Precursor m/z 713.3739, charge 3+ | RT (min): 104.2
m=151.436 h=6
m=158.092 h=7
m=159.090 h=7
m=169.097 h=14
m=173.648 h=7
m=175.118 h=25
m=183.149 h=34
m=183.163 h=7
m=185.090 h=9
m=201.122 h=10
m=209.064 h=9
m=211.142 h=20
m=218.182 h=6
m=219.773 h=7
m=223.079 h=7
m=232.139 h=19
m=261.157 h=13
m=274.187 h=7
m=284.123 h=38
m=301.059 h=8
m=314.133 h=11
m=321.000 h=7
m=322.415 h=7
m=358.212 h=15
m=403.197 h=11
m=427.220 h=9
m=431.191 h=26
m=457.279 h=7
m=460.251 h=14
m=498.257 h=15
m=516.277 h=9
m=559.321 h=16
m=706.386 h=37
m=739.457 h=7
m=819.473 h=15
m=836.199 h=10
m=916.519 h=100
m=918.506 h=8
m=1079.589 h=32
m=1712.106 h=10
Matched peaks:
- y_1 +R, 175.118
- y_2 +G, 232.139
- y_4 +VE, 460.251
- y_5 +V, 559.321
- y_6 +F, 706.386
- y_7 +L, 819.473
- y_8 +P, 916.519
- y_9 +Y, 1079.589
- y_1-NH3, 158.092
- b_3-H2O, 314.133
- b_4-H2O, 427.220
- b_5-H2O, 498.257
- int(AP), 169.097
- int(PL-CO), 183.149
- int(PL), 211.142
- int(FI), 261.157
- int(PAD), 284.123
- int(PLF), 358.212
- int(PADF), 431.191
- int(PLFV), 457.279
Proposed peptide: ETTLAPADFIYPLFVVEGR, probability 90%
Explained intensity: 74% | Protein: Delta-aminolevulinic acid dehydratase (hemB, A0A0K2GB49) | Species: Nitrospira moscoviensis | Neutral mass: 2137.100 Da | Residues whose order the peaks leave open: E1-I10, V16-E17

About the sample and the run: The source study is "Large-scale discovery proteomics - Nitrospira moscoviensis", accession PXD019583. Sample from Nitrospira moscoviensis. Conditions of this sample: run type: fraction series; strain: M-1; genome: NZ_CP011801.1; material: cells; medium: NOB mineral salts medium with nitrite; setting: membrane bioreactor, steady state; extract: soluble protein fraction, high pH reversed-phase fractionated; fraction: high pH fraction 7. The sample was digested using trypsin. Data were collected on Q Exactive.